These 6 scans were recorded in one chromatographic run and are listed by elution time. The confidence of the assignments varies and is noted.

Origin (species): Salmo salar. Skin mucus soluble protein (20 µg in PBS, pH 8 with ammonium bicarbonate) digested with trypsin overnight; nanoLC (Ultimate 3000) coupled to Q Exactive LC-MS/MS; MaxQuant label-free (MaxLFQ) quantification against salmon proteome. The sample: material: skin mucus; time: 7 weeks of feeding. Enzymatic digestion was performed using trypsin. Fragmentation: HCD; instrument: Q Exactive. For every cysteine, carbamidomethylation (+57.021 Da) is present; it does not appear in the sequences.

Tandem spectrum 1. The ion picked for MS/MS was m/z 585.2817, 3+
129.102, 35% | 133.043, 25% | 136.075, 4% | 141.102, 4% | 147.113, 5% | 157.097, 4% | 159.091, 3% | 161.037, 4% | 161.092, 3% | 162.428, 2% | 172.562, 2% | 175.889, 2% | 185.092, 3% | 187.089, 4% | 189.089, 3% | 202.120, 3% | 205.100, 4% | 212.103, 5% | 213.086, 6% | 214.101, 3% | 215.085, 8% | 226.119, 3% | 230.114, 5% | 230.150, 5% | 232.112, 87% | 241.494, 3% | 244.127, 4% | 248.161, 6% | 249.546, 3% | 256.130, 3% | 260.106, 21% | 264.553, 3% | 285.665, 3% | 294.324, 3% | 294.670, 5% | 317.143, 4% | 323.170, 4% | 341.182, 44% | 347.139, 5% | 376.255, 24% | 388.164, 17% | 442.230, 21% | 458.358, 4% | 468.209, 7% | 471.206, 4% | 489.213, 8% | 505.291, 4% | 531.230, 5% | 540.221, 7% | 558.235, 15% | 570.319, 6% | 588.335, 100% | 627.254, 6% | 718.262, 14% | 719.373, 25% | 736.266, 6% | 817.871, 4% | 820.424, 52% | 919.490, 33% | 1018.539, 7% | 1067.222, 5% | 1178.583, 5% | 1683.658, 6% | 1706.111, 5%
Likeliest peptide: CVQTSCVVTMPDKTK, probability 99%
Annotation:
588.335 → y5
232.112 → a2
820.424 → y7
341.182 → int PDK
129.102 → y1-H2O
919.490 → y8
133.043 → a1
719.373 → y6
376.255 → y3
442.230 → int PDKT
260.106 → b2
388.164 → b3
558.235 → b5-H2O
718.262 → b6-H2O
489.213 → b4
570.319 → y5-H2O
248.161 → y2
736.266 → b6
213.086 → int PD
294.670 → y5++
1178.583 → y10
212.103 → int QT-H2O
230.114 → int QT
347.139 → int SCV
230.150 → y2-H2O
147.113 → y1
471.206 → b4-H2O
244.127 → int DK
317.143 → int QTS
202.120 → int QT-CO
285.665 → y5-H2O++
185.092 → int PD-CO

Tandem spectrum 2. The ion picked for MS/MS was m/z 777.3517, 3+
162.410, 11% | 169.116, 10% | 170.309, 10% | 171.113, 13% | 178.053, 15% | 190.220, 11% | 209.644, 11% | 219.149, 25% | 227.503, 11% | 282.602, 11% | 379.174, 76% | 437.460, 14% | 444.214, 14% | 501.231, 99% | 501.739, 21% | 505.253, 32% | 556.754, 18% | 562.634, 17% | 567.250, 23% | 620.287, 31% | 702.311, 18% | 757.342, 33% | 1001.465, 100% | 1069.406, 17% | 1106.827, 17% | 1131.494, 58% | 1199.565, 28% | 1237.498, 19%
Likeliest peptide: VFSACHSQVDPTPFHDACVR, probability 90%
Annotation:
1001.465 → y8
501.231 → y8++
379.174 → y6++
1131.494 → b10
757.342 → y6
505.253 → y4
620.287 → y5
1199.565 → y10
219.149 → a2
702.311 → b6

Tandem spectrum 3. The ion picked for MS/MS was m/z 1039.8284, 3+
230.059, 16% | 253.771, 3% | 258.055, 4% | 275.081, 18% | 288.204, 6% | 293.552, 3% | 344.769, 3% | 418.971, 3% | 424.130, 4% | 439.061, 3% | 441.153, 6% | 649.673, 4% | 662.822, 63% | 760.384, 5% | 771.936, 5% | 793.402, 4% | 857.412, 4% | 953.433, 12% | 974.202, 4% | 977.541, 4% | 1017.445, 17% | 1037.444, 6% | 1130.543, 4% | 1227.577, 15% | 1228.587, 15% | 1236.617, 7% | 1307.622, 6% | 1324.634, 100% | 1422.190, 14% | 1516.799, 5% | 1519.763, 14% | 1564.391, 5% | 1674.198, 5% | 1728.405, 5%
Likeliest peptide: CNPSVGLICHNKDQGIPPICYNYEIR, probability 90%
Annotation:
1324.634 → y10
662.822 → y10++
275.081 → b2
1017.445 → y7
1228.587 → y9 M+1
1227.577 → y9
1422.190 → y24++
288.204 → y2
1307.622 → y10-NH3
441.153 → b4-H2O
1130.543 → y8
857.412 → y6
258.055 → b2-NH3

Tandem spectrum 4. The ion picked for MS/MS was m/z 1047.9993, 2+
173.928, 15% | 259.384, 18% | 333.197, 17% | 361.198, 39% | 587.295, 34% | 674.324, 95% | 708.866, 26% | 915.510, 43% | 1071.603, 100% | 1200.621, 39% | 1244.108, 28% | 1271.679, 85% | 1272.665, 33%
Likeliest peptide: SYNDACLAEGVKISPEWR, probability 90%
Annotation:
1071.603 → y9
674.324 → y5
1271.679 → y11
915.510 → y7
361.198 → y2
1200.621 → y10
587.295 → y4

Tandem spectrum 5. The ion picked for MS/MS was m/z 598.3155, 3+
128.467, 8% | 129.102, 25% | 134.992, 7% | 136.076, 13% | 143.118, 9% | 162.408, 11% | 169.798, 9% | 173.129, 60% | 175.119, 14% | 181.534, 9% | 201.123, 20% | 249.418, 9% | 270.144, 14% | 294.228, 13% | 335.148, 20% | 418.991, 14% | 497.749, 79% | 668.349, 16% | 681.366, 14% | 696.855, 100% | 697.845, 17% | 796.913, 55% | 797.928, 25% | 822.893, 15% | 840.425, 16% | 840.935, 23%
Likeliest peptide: LSSIGLLDNRLFECR, probability 98%
Annotation:
696.855 → y11++
497.749 → y7++
173.129 → a2
796.913 → y13++
335.148 → y2
201.123 → b2
840.425 → y14++
668.349 → y10++
175.119 → y1
270.144 → b3-H2O

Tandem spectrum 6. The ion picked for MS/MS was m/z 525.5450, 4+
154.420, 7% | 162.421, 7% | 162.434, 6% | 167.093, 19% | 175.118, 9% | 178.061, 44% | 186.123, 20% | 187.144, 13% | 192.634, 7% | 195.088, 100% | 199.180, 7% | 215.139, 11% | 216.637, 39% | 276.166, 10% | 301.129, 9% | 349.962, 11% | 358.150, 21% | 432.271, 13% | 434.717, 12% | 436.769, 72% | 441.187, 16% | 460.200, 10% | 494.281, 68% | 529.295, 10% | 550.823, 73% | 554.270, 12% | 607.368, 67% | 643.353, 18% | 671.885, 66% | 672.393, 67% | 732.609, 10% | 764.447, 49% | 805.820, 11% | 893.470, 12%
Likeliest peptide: GHYTIGKEIIDIVLDRTR, probability 50%; else GHYTIGKEIIDLVLDRTR, probability 50%
The sequence fits with Ile and with Leu.
Annotation, assuming the first:
195.088 → b2
550.823 → y9++
436.769 → y7++
494.281 → y8++
607.368 → y10++
671.885 → y11++
764.447 → y13++
216.637 → y3++
358.150 → b3
186.123 → int GK
167.093 → a2
643.353 → y5-NH3
441.187 → b4-H2O
432.271 → y3
187.144 → int TI-CO
434.717 → b8-H2O++
554.270 → b5-H2O
215.139 → int TI
276.166 → y2
301.129 → int HY
175.118 → y1